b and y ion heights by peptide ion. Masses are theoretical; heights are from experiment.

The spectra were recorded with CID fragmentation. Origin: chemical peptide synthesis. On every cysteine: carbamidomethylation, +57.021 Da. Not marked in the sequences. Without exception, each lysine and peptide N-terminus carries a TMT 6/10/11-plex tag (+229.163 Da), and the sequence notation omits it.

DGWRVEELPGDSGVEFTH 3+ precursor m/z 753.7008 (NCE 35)
-----
257.12 : 5 "y2"
345.20 : 10 "b1"
372.70 : 4 "b4^2"
404.19 : 5 "y3"
422.24 : 1 "b5^2"
486.76 : 10 "b6^2"
523.23 : 3 "y10^2"
533.24 : 3 "y4"
551.28 : 20 "b7^2"
588.30 : 4 "b3"
607.82 : 30 "b8^2"
632.30 : 4 "y5"
644.30 : 3 "y12^2"
656.35 : 3 "b9^2"
684.86 : 5 "b10^2"
689.33 : 5 "y6"
708.82 : 5 "y13^2"
742.37 : 57 "b11^2"
758.35 : 3 "y14^2"
776.36 : 18 "y7"
785.89 : 9 "b12^2"
814.40 : 43 "b13^2"
843.47 : 1 "b5"
863.93 : 38 "b14^2"
891.38 : 5 "y8"
928.45 : 100 "b15^2"
929.44 : 21 "y16^2"
948.41 : 4 "y9"
957.95 : 8 "y17^2"
972.51 : 4 "b6"
1001.99 : 67 "b16^2"
1045.46 : 13 "y10"
1052.51 : 82 "b17^2"
1101.55 : 6 "b7"
1158.54 : 3 "y11"
1214.64 : 8 "b8"
1287.59 : 1 "y12"
1483.74 : 1 "b11"
-----

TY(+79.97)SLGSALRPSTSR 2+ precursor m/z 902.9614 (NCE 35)
-----
262.15 : 1 "y2"
331.22 : 14 "b1"
363.20 : 5 "y3"
408.74 : 1 "y7^2"
444.26 : 2 "y8^2"
450.23 : 4 "y4"
487.77 : 12 "y9^2"
516.28 : 4 "y10^2"
547.28 : 100 "y5"
572.83 : 6 "y11^2"
574.25 : 10 "b2"
616.34 : 5 "y12^2"
629.82 : 26 "b9^2"
661.28 : 11 "b3"
678.35 : 6 "b10^2"
703.38 : 27 "y6"
721.87 : 5 "b11^2"
737.86 : 7 "y13^2"
772.39 : 11 "b12^2"
774.36 : 32 "b4"
815.91 : 39 "b13^2"
816.47 : 53 "y7"
831.39 : 40 "b5"
887.51 : 46 "y8"
918.42 : 12 "b6"
974.54 : 11 "y9"
989.45 : 15 "b7"
1031.56 : 30 "y10"
1102.54 : 36 "b8"
1144.64 : 12 "y11"
1231.68 : 12 "y12"
1258.64 : 80 "b9"
1355.69 : 3 "b10"
1442.72 : 2 "b11"
1474.70 : 9 "y13"
1543.77 : 2 "b12"
1630.80 : 15 "b13"
-----

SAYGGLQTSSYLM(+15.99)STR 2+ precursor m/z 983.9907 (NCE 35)
-----
551.30 : 50 "b3"
778.43 : 50 "b6"
906.49 : 100 "b7"
1416.68 : 50 "y13"
-----

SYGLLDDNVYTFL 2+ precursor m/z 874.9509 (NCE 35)
-----
279.17 : 14 "y2"
380.22 : 14 "y3"
480.27 : 7 "b2"
543.28 : 50 "y4"
642.35 : 14 "y5"
650.37 : 14 "b4"
756.39 : 14 "y6"
763.46 : 29 "b5"
986.45 : 14 "y8"
993.51 : 14 "b7"
1099.53 : 7 "y9"
1107.55 : 14 "b8"
1206.62 : 100 "b9"
1369.68 : 50 "b10"
1470.73 : 36 "b11"
-----

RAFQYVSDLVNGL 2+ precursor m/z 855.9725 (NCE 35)
-----
303.17 : 2 "y3"
386.27 : 2 "b1"
402.23 : 1 "y4"
457.31 : 1 "b2"
497.79 : 4 "b6^2"
515.32 : 4 "y5"
541.30 : 3 "b7^2"
598.82 : 100 "b8^2"
604.38 : 3 "b3"
655.36 : 40 "b9^2"
704.89 : 22 "b10^2"
717.38 : 4 "y7"
732.44 : 7 "b4"
761.91 : 37 "b11^2"
790.43 : 50 "b12^2"
816.45 : 2 "y8"
895.50 : 4 "b5"
979.51 : 1 "y9"
994.57 : 12 "b6"
1081.60 : 3 "b7"
1107.57 : 2 "y10"
1196.63 : 14 "b8"
1309.71 : 8 "b9"
1408.78 : 11 "b10"
-----

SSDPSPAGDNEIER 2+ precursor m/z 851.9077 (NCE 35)
-----
317.20 : 2 "b1"
404.23 : 4 "b2"
417.25 : 2 "y3"
519.26 : 89 "b3"
660.33 : 23 "y5"
703.35 : 4 "b5"
832.38 : 1 "y7"
871.44 : 1 "b7"
1000.47 : 4 "y9"
1043.48 : 16 "b9"
1184.55 : 100 "y11"
1286.57 : 3 "b11"
1386.61 : 1 "y13"
1528.70 : 4 "b13"
-----

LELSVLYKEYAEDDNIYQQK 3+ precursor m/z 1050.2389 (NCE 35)
-----
343.25 : 7 "b1"
376.28 : 11 "y1"
472.30 : 20 "b2"
504.33 : 10 "y2"
585.38 : 13 "b3"
632.39 : 14 "y3"
672.41 : 18 "b4"
702.95 : 14 "b8^2"
767.47 : 39 "b9^2"
771.48 : 20 "b5"
795.46 : 40 "y4"
849.00 : 41 "b10^2"
884.57 : 68 "b6"
908.54 : 12 "y5"
949.04 : 48 "b12^2"
1006.55 : 100 "b13^2"
1022.58 : 57 "y6"
1064.07 : 70 "b14^2"
1121.09 : 32 "b15^2"
1133.08 : 12 "y14^2"
1137.61 : 42 "y7"
1177.63 : 21 "b16^2"
1189.62 : 20 "y15^2"
1239.15 : 9 "y16^2"
1252.64 : 22 "y8"
1259.16 : 20 "b17^2"
1282.67 : 23 "y17^2"
1323.19 : 18 "b18^2"
1339.21 : 11 "y18^2"
1381.68 : 13 "y9"
1387.22 : 13 "b19^2"
1403.73 : 19 "y19^2"
1404.89 : 10 "b8"
1452.72 : 16 "y10"
1533.93 : 4 "b9"
1615.78 : 13 "y11"
1696.99 : 2 "b10"
1744.82 : 5 "y12"
1768.03 : 3 "b11"
1897.07 : 1 "b12"
-----

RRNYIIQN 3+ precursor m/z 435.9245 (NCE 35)
-----
133.06 : 5 "y1"
261.12 : 2 "y2"
271.69 : 2 "b2^2"
328.71 : 5 "b3^2"
374.20 : 2 "y3"
386.27 : 4 "b1"
410.24 : 5 "b4^2"
466.79 : 10 "b5^2"
523.33 : 34 "b6^2"
587.36 : 100 "b7^2"
-----

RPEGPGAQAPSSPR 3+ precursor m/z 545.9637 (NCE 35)
-----
175.12 : 5 "y1"
193.64 : 1 "b1^2"
242.17 : 2 "b2^2"
272.17 : 19 "y2"
306.69 : 33 "b3^2"
335.20 : 6 "b4^2"
359.20 : 5 "y3"
371.70 : 1 "y7^2"
383.72 : 2 "b5^2"
386.27 : 4 "b1"
412.23 : 6 "b6^2"
446.24 : 9 "y4"
447.75 : 16 "b7^2"
483.32 : 4 "b2"
484.25 : 3 "y10^2"
511.78 : 100 "b8^2"
543.29 : 2 "y5"
595.83 : 7 "b10^2"
612.37 : 3 "b3"
614.33 : 30 "y6"
625.81 : 5 "y13^2"
639.34 : 16 "b11^2"
669.39 : 15 "b4"
682.86 : 31 "b12^2"
731.39 : 7 "b13^2"
742.38 : 13 "y7"
813.42 : 4 "y8"
823.46 : 3 "b6"
870.44 : 3 "y9"
894.50 : 6 "b7"
967.50 : 8 "y10"
1022.56 : 4 "b8"
1024.52 : 13 "y11"
1093.60 : 4 "b9"
1250.61 : 2 "y13"
-----

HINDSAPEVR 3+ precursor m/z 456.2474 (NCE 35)
-----
175.12 : 2 "y1"
240.66 : 2 "b2^2"
250.65 : 36 "y4^2"
274.19 : 31 "y2"
286.16 : 3 "y5^2"
297.68 : 29 "b3^2"
355.20 : 46 "b4^2"
367.23 : 17 "b1"
398.71 : 30 "b5^2"
403.23 : 7 "y3"
434.23 : 31 "b6^2"
480.31 : 13 "b2"
482.76 : 2 "b7^2"
500.28 : 100 "y4"
500.76 : 30 "y9^2"
547.28 : 18 "b8^2"
571.32 : 18 "y5"
594.36 : 3 "b3"
596.81 : 1 "b9^2"
658.35 : 15 "y6"
709.38 : 2 "b4"
773.38 : 10 "y7"
796.42 : 2 "b5"
867.45 : 14 "b6"
887.42 : 2 "y8"
-----

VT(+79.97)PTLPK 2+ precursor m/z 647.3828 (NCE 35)
-----
329.24 : 3 "b1"
376.28 : 2 "y1"
473.33 : 21 "y2"
510.25 : 23 "b2"
586.41 : 4 "y3"
607.31 : 24 "b3"
784.51 : 100 "y5"
821.44 : 3 "b5"
-----

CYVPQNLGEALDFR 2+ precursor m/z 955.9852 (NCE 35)
-----
322.19 : 45 "y2"
390.20 : 22 "b1"
437.21 : 2 "y3"
550.30 : 1 "y4"
553.26 : 51 "b2"
621.34 : 12 "y5"
652.33 : 81 "b3"
749.39 : 1 "b4"
750.38 : 1 "y6"
807.40 : 8 "y7"
877.44 : 6 "b5"
920.48 : 5 "y8"
991.49 : 6 "b6"
1034.53 : 4 "y9"
1104.57 : 9 "b7"
1161.59 : 2 "b8"
1162.59 : 3 "y10"
1259.64 : 100 "y11"
1290.64 : 11 "b9"
1358.71 : 11 "y12"
1361.67 : 4 "b10"
1474.76 : 4 "b11"
1521.77 : 11 "y13"
1589.78 : 53 "b12"
1736.85 : 3 "b13"
-----

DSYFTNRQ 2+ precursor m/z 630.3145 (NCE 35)
-----
303.18 : 2 "y2"
345.20 : 33 "b1"
414.70 : 3 "y6^2"
417.22 : 3 "y3"
432.23 : 6 "b2"
458.22 : 3 "y7^2"
518.27 : 12 "y4"
557.28 : 100 "b7^2"
595.29 : 26 "b3"
665.34 : 8 "y5"
742.36 : 33 "b4"
828.40 : 10 "y6"
843.41 : 29 "b5"
915.43 : 58 "y7"
957.45 : 15 "b6"
1113.55 : 4 "b7"
-----